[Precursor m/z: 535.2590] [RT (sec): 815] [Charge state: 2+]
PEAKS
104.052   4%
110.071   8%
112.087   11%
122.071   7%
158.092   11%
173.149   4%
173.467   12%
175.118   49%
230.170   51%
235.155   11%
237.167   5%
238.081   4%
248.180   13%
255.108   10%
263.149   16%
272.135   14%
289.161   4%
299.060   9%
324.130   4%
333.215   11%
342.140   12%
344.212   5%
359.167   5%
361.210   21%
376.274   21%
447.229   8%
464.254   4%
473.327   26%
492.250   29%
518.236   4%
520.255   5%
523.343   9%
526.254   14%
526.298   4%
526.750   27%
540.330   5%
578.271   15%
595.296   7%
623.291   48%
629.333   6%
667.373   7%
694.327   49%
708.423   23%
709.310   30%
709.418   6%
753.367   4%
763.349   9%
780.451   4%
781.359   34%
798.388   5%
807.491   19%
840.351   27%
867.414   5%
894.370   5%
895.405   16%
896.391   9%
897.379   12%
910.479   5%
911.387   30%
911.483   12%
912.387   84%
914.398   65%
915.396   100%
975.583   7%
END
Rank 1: [+229.1629]-MMMASNR (confident, 99%)
Molecular formula: C39[13C]4H77N12[15N]O12S3; Monoisotopic mass: 1068.5081 Da; Error: -4.4 ppm; Share of listed intensity explained: 43%; Bond coverage: 6 of 6; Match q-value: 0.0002; Species: Chaetomium thermophilum
Peak identities: intact tag = 230.170, y1 = 175.118, b4 = 694.327, b3 = 623.291, b5 = 781.359, y6 = 709.310, b2 = 492.250, parent-NH3++ = 526.750, b1 = 361.210, b6 = 895.405, y5 = 578.271, y2-NH3 = 272.135, parent-H2O++ = 526.254, Imm-R-NH3 = 112.087, a1 = 333.215, y1-NH3 = 158.092, b5-H2O = 763.349, y4 = 447.229, a3 = 595.296, y3-NH3 = 359.167, a5 = 753.367, a2 = 464.254, Imm-M = 104.052, y2 = 289.161

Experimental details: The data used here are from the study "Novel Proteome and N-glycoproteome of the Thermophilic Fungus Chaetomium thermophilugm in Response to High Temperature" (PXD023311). Biological source: Thermochaetoides thermophila. Sample conditions: strain: CGMCC 3.17990; material: mycelium; medium: CCM medium; time: 3 days growth; temperature: 30, 50 and 55 °C mixed in one TMT set; fraction: 10. The peptides result from digestion with trypsin. Data were collected with HCD fragmentation on Q Exactive Plus.